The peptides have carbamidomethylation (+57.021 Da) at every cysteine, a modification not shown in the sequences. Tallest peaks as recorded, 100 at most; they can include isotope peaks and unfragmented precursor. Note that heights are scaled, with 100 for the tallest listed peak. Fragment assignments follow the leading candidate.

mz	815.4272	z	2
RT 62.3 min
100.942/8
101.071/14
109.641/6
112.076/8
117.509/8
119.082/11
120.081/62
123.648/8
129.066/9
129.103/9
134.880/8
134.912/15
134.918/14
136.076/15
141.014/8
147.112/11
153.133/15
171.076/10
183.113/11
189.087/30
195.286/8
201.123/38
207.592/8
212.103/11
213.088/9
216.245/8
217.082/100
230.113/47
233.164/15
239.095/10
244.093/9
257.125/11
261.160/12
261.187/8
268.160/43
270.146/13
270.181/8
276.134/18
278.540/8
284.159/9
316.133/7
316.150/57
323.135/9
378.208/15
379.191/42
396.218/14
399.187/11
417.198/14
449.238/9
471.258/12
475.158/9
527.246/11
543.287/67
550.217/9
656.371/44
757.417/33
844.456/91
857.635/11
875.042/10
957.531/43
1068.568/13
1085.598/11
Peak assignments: y1 = 153.133, y2 = 268.160, y3 = 396.218, y4 = 543.287, y5 = 656.371, y6 = 757.417, y7 = 844.456, y8 = 957.531, y9 = 1085.598, b2 = 217.082, b3 = 316.150, b4 = 417.198, y3-H2O = 378.208, y3-NH3 = 379.191, y9-NH3 = 1068.568, b4-H2O = 399.187, b5-H2O = 527.246, a2 = 189.087, internal VT-H2O = 183.113, internal VT = 201.123, internal TQ-H2O = 212.103, internal TQ = 230.113, internal LF-CO = 233.164, internal QD = 244.093, internal QQ = 257.125, internal LF = 261.160, internal FQ = 276.134, internal STLF = 449.238, internal TQQL = 471.258, imm. Q = 101.071, imm. F = 120.081
Best match: TDVTQQLSTLFQDK[Label:13C(6)]
Reliability: 99%
Modifications: a heavy SILAC label on K14 | Elemental formula: C64[13C]6H114N18O26 | Theoretical neutral mass: 1628.8353 Da | Mass error: +2.8 ppm | Backbone bonds with an ion: 12 of 13 | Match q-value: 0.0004 | From protein: Apolipoprotein A-IV (Apoa4, P06728) | Location: 52-65 | Species: Mus musculus | Order taken from the database: T1-D2

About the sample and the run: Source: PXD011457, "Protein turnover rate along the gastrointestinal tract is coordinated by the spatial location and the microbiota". The sample under study is from Mus musculus. Conditions of this sample: treatment: germ-free. The peptides come from proteins digested with trypsin. The experiment used HCD for fragmentation.